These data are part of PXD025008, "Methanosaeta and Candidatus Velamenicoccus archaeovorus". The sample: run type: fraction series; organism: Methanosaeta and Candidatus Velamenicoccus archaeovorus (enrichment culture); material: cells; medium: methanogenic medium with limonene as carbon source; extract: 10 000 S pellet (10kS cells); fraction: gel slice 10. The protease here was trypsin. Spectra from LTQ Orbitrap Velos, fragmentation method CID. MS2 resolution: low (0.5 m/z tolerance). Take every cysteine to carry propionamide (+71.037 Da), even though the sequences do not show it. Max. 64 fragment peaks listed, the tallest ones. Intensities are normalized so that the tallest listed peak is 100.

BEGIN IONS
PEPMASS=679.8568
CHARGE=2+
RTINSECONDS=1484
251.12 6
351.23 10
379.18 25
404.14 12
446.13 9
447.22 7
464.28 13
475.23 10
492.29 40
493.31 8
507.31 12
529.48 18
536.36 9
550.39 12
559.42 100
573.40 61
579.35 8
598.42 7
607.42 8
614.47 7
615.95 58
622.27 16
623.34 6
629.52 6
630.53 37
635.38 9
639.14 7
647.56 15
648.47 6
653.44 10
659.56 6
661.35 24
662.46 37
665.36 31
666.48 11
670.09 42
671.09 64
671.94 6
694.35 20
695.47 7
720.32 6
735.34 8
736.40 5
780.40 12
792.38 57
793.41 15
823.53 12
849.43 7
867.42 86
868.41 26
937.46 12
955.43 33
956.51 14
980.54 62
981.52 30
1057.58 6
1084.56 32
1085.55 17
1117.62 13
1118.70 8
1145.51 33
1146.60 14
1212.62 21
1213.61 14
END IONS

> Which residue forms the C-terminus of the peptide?
Lysine, written K.

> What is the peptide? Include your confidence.
GAIHLSDENFKK (99%)

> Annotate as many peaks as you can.
a4 at 351.23, b4 at 379.18, a5 at 464.28, b5-NH3 at 475.23, b5 at 492.29, b5 M+1 at 493.31, y4 at 536.36, y9-H2O++ at 550.39, y9++ at 559.42, b6 at 579.35, y10++ at 615.95, y5 at 665.36, y5 M+1 at 666.48, p-H2O++ at 671.09, b7 at 694.35, b7 M+1 at 695.47, y6 at 780.40, b8 at 823.53, y7-H2O at 849.43, y7 at 867.42, y7 M+1 at 868.41, b9 at 937.46, y8 at 980.54, y8 M+1 at 981.52, b10 at 1084.56, b10 M+1 at 1085.55, y9 at 1117.62, y9 M+1 at 1118.70, b11 at 1212.62

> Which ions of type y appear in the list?
y4, y5, y6, y7, y8, y9 and y10.

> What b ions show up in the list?
b4, b5, b6, b7, b8, b9, b10 and b11.